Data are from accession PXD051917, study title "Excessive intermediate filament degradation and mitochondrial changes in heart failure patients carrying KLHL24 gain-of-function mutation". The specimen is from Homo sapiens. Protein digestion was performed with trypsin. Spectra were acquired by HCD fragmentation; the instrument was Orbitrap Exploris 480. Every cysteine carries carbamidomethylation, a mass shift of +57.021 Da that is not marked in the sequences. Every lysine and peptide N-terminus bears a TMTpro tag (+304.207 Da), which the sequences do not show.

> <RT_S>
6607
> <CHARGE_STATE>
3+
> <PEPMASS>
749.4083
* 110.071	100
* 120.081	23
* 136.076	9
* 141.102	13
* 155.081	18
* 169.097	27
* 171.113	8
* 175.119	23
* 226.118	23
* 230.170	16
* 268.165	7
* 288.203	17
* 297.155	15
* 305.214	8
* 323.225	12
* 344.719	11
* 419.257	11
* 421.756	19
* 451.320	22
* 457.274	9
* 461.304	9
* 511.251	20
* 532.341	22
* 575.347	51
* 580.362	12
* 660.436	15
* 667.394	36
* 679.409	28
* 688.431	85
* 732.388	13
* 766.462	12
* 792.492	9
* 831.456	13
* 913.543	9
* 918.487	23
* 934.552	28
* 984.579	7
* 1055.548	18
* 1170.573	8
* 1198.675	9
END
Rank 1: NLFIGNLDHSVSEVELR, 99%
Mods: only the fixed ones | Formula: C93[13C]7H161N25[15N]2O31 | Share of listed intensity explained: 39% | Protein match: Putative RNA-binding protein 15B (RBM15B, Q8NDT2) | Protein's organism: Homo sapiens | Precursor neutral mass: 2245.203 Da | Order not shown by the fragments: G5-L7, S12-E15
Peak assignments: {"y1 +R": 175.119, "y2 +L": 288.203, "y6": 732.388, "y7 +V": 831.456, "y8 +S": 918.487, "y9 +H": 1055.548, "y10 +D": 1170.573, "b1 +N": 419.257, "b2 +L": 532.341, "b3 +F": 679.409, "b4 +I": 792.492, "immonium H": 110.071, "immonium F": 120.081, "whole tag": 305.214}
Likely interfering peptide: GVNLPGAAVDLPAVSEK, 3+, precursor 749.11. Ions: y1 451.320, b2 461.304, b3 575.347, y2 580.362, y3 667.394, b4 688.431, y4 766.462, b7 913.543, y6 934.552, b8 984.579, b10 1198.675